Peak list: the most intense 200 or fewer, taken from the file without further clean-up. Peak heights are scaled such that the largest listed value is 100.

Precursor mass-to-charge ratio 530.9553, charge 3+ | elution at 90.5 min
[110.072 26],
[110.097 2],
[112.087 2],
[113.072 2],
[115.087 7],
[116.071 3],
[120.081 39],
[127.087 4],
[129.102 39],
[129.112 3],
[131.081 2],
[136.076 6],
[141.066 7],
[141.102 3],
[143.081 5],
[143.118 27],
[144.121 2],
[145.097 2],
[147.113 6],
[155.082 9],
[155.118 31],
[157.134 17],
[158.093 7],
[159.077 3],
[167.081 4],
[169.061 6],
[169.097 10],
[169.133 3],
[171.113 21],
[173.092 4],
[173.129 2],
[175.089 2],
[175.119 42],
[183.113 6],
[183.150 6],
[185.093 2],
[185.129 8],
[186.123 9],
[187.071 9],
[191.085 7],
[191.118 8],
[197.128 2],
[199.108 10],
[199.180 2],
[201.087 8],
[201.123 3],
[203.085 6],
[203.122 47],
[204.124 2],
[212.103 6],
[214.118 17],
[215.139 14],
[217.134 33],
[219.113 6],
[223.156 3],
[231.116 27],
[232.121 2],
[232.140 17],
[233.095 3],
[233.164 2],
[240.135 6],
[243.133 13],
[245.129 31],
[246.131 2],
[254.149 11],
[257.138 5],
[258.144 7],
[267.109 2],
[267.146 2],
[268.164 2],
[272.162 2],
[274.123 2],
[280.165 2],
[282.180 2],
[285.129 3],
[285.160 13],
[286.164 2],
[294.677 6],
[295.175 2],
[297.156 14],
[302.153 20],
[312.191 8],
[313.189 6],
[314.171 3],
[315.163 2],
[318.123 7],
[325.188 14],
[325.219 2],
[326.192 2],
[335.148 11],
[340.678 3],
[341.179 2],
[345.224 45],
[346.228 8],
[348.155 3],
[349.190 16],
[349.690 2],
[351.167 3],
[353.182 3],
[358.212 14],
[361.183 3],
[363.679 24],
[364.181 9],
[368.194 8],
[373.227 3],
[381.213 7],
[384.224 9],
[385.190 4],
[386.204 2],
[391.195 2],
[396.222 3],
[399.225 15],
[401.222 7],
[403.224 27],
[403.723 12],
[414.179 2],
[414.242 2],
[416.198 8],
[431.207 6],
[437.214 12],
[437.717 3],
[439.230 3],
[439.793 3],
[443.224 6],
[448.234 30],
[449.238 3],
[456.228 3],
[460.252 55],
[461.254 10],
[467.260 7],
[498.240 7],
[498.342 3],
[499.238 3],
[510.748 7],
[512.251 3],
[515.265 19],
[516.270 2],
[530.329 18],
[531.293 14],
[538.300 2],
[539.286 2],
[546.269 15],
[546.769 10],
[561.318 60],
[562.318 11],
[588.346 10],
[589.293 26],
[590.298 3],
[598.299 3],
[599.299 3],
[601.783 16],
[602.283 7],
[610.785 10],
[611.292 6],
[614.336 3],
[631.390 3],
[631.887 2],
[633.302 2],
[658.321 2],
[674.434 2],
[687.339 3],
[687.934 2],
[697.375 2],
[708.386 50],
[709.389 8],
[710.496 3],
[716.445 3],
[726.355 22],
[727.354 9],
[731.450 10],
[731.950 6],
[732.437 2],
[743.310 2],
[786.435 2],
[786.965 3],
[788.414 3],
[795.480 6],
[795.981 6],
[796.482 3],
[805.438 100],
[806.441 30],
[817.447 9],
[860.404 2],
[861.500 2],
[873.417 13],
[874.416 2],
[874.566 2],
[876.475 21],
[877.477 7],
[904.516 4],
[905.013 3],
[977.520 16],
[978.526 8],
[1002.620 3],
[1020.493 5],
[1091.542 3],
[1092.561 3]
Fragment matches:
175.119	y1 +R
335.148	y2 +C[Carbamidomethyl]
448.234	y3 +L
561.318	y4 +L
708.386	y5 +F
805.438	y6 +P
403.224	y6++
876.475	y7 +A
977.520	y8 +T
231.116	b2 +VM
302.153	b3 +A
401.222	b4 +V
515.265	b5 +N
614.336	b6 +V
158.093	y1-NH3
318.123	y2-NH3
431.207	y3-NH3
788.414	y6-NH3
498.240	b5-NH3
697.375	b7-H2O
203.122	a2
373.227	a4
254.149	int. VTA-H2O
272.162	int. VTA
313.189	int. VNV
358.212	int. PFL
384.224	int. AVNV
386.204	int. NVTA
416.198	int. MAVN
112.087	imm(R-NH3)
120.081	imm(F)
204.124	a2 iso1
232.121	b2 iso1
403.723	y6++ iso1
449.238	y3 iso1
516.270	b5 iso1
562.318	y4 iso1
709.389	y5 iso1
806.441	y6 iso1
877.477	y7 iso1
978.526	y8 iso1
Sequences that fit:
- VMAVNVTAPFLLC[Carbamidomethyl]R [confident]
PTMs: carbamidomethylation on C13
Calculated mass: 1589.8422 Da
Cleavages seen: 12 of 13
Taxon: Myxococcus xanthus

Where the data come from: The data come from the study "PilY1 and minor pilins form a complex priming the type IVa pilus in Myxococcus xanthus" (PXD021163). Source species: Myxococcus xanthus DK 1622. Digestion enzyme: trypsin. Run on Q Exactive.